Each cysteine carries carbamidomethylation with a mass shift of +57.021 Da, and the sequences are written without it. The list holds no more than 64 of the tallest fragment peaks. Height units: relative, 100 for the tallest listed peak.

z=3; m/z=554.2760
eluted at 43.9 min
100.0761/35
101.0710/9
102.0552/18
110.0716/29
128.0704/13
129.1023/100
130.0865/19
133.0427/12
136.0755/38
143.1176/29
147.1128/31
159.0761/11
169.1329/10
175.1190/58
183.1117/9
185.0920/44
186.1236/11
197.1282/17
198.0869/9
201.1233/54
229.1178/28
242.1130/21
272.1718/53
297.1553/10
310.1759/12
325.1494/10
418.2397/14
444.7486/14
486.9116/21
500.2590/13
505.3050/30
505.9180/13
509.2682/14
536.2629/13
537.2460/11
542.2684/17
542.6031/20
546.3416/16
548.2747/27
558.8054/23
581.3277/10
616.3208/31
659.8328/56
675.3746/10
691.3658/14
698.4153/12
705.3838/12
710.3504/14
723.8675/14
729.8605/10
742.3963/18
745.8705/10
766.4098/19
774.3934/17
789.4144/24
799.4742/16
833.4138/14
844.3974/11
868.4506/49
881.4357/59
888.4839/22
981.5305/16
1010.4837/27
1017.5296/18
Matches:
  [Formyl]-VGGTSDVEVNEKKDR (85%)
Calculated mass: 1659.8064 Da | Mass error: -0.1 ppm | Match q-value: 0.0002 | Observed mass: 1659.806 Da
Peak assignments:
y1 175.1190
y11^2 659.8328
b2 185.0920
a1 100.0761
y10^2 616.3208
precursor-18^3 548.2747
y6 789.4144
y9^2 558.8054
y7 888.4839
b3 242.1130
y8 1017.5296
imm. E 102.0552
y4 546.3416
y3 418.2397
y12^2 710.3504
y8^2 509.2682
y7^2 444.7486
b1 128.0704
y8-18^2 500.2590
b4-18 325.1494
y13-18^2 729.8605
y5 675.3746

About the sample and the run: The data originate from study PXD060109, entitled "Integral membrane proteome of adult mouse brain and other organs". Species of origin: Mus musculus. Experimental condition: genotype: wild type; material: skeletal muscle; extract: integral membrane fraction (carbonate-extracted); time: adult. Enzyme: trypsin.